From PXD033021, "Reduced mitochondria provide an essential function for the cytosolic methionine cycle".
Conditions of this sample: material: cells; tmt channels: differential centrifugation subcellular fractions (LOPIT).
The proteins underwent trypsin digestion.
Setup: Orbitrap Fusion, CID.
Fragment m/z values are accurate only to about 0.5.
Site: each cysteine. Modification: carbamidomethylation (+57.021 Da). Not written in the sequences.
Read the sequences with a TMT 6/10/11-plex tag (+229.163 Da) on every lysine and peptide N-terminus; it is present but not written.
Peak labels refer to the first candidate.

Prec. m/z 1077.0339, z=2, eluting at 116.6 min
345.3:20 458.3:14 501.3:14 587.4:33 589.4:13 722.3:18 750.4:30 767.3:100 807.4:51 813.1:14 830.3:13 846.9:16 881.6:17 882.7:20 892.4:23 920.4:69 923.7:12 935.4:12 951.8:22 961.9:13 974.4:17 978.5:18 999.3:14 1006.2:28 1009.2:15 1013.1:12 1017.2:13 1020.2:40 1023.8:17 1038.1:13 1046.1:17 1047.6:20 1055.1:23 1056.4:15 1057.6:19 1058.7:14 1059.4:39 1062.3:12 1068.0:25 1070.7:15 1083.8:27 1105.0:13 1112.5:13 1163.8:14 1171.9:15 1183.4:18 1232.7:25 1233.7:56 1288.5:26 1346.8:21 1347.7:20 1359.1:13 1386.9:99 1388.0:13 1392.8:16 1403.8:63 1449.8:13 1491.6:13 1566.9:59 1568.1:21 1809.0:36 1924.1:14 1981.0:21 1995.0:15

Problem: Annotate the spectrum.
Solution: 767.3 [y6], 882.7 [y7], 1070.7 [y9], 1233.7 [y10], 1346.8 [y11], 1403.8 [y12], 1566.9 [y13], 1809.0 [y15], 345.3 [b1], 458.3 [b2], 587.4 [b3], 750.4 [b4], 807.4 [b5], 920.4 [b6], 1083.8 [b7], 1386.9 [b10], 1068.0 [prec-H2O(2+)], 1347.7 [y11 isotope], 1388.0 [b10 isotope]

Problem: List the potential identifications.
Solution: DLEYGLYSTDTLQYSR (near certain, 99%)

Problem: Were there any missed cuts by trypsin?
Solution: None were missed.

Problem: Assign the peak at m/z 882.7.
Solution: It is y7 at m/z 882.7: the last 7 residues (DTLQYSR), charge 1+.

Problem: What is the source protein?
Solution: Uncharacterized protein (PAPYR_8306, A0ABQ8UAZ4), residues 95 to 110.